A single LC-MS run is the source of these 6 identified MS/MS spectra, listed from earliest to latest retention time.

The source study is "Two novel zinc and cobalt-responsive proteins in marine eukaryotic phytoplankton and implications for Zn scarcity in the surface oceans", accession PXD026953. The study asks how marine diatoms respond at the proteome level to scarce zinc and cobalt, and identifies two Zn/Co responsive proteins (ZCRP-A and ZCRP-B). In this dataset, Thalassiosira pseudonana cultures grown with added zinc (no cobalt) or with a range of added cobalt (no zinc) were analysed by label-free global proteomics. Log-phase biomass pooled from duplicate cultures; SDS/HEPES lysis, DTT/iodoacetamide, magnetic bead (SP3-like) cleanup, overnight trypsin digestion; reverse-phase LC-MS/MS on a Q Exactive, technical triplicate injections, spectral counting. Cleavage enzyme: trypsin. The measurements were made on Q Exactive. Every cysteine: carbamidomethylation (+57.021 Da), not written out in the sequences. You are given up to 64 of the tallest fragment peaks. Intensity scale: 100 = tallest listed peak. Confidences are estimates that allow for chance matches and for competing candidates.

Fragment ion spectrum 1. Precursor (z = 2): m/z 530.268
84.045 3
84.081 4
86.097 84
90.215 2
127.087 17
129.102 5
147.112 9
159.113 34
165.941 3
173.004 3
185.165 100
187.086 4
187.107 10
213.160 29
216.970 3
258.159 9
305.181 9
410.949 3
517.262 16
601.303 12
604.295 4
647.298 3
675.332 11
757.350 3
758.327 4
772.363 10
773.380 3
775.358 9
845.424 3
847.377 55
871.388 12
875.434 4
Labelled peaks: 84.081 Imm-K-NH3 | 86.097 Imm-L/I | 129.102 y1-H2O | 147.112 y1 | 185.165 a2 | 213.160 b2 | 305.181 y3 | 517.262 y5 | 604.295 y6 | 675.332 y7 | 847.377 y9
Possible sequences: {"VIGDASPDASK": "99%"}
Residues whose order the peaks leave open: V1-I2, G3-D4, P7-D8, A9-S10

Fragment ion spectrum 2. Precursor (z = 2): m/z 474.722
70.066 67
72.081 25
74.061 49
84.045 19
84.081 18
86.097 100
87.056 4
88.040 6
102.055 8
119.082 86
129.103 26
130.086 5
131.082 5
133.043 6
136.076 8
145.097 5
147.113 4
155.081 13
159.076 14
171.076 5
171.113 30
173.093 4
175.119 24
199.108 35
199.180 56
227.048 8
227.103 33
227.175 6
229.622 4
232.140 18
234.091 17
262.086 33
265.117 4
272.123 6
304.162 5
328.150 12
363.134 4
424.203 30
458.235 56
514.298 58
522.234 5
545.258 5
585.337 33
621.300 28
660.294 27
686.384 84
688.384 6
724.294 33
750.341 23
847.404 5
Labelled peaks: 70.066 Imm-P | 74.061 a1 | 84.045 Imm-E-H2O | 102.055 Imm-E | 136.076 Imm-Y | 171.113 a2 | 175.119 y1 | 199.108 b2 | 229.622 y4++ | 232.140 y2 | 328.150 b3 | 424.203 y7++ | 458.235 y4 | 621.300 y5 | 750.341 y6
Possible sequences: {"TPEYPEGR": "99%"}
Residues whose order the peaks leave open: P5-E6
Probable co-eluting peptide: TCTAPIER, charge 2, m/z 474.23; its peaks: 262.086 b2 | 304.162 y2 | 363.134 b3 | 514.298 y4 | 585.337 y5 | 686.384 y6

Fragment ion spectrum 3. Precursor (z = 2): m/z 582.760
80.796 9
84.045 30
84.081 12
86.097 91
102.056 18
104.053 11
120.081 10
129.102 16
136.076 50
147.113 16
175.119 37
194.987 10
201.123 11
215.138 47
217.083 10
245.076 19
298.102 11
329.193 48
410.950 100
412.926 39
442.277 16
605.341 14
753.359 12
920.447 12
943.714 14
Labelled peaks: 84.045 Imm-E-H2O | 86.097 Imm-L/I | 102.056 a1 | 136.076 Imm-Y | 175.119 y1 | 217.083 a2 | 245.076 b2 | 298.102 b3-H2O | 329.193 y3 | 442.277 y4 | 605.341 y5 | 920.447 y8
Possible sequences: {"EDADEYLGPR": "99%"}
Residues whose order the peaks leave open: E1-D2, A3-E5, G8-P9

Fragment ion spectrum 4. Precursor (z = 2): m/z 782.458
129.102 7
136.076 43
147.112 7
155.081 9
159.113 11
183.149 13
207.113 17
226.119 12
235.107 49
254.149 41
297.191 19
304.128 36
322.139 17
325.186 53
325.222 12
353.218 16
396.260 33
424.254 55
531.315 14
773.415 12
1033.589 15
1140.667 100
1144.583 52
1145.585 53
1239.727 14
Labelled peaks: 129.102 y1-H2O | 147.112 y1 | 226.119 b3 | 254.149 PGV internal | 297.191 a4 | 325.186 b4 | 353.218 PGVV internal | 396.260 a5 | 424.254 b5 | 531.315 y5 | 1033.589 b11 | 1140.667 y11 | 1239.727 y12
Possible sequences: {"APGVVPIVVSNPTVSK": "90%"}
Residues whose order the peaks leave open: A1-G3, P6-N11, P12-S15

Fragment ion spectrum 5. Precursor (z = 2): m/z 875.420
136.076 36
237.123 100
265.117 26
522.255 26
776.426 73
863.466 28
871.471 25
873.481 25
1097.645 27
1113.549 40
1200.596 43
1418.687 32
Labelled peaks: 136.076 Imm-Y | 237.123 a2 | 265.117 b2 | 776.426 y7 | 863.466 y8 | 1113.549 y10 | 1200.596 y11
Possible sequences: {"TYGDISSYSPGSFQIK": "90%"}
Residues whose order the peaks leave open: T1-Y2, G3-I5, S7-Y8, P10-K16

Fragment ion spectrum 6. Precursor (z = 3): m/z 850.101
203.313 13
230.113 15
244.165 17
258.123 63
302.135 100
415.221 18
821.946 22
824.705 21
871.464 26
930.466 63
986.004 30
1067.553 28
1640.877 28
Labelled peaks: 230.113 TQ internal | 244.165 y2 | 302.135 b3 | 415.221 b4 | 871.464 y16++ | 986.004 y18++ | 1067.553 y19++ | 1640.877 y15
Possible sequences: {"SDVIYTQTPGGSTVLEKDWLNPK": "90%"}
Residues whose order the peaks leave open: S1-V3, T6-Q7, P9-N21, P22-K23